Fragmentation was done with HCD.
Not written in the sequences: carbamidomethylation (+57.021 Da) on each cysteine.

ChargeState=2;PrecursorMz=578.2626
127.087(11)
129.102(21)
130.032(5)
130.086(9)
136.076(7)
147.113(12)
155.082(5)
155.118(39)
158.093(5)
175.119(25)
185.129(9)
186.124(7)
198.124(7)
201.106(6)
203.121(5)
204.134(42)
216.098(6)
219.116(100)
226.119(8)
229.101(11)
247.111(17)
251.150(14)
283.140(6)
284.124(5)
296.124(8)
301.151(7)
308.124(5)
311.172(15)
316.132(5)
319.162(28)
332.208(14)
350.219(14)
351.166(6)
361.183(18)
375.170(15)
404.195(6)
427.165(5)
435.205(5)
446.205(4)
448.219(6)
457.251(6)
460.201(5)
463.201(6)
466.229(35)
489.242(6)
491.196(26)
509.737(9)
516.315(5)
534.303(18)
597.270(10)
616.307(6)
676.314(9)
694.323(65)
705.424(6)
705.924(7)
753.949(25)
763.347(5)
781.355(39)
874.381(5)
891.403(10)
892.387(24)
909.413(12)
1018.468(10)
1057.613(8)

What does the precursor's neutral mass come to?
That works out to 1154.511 Da: (m/z − 1.00728) × 2.

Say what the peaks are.
a2	219.116
y6	694.323
y2	204.134
y7	781.355
y4	466.229
y3	319.162
internal PMFD	491.196
y8-17	892.387
y1-18	129.102
b2	247.111
b3	375.170
b3-64	311.172
y8	909.413
y1	147.113
b2-18	229.101
y8-18	891.403
y5	597.270
y6-18	676.314
y1-17	130.086
y3-18	301.151
y2-18	186.124
internal QS	216.098
y4-18	448.219
internal SPMF	463.201
y7-18	763.347
internal SPM	316.132
y8-18^2	446.205

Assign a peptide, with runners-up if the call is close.
M[Oxidation]VQSPMFDGK
Reliability: confident, 99%

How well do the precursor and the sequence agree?
Theoretical m/z = 578.2623, thus error = +0.5 ppm.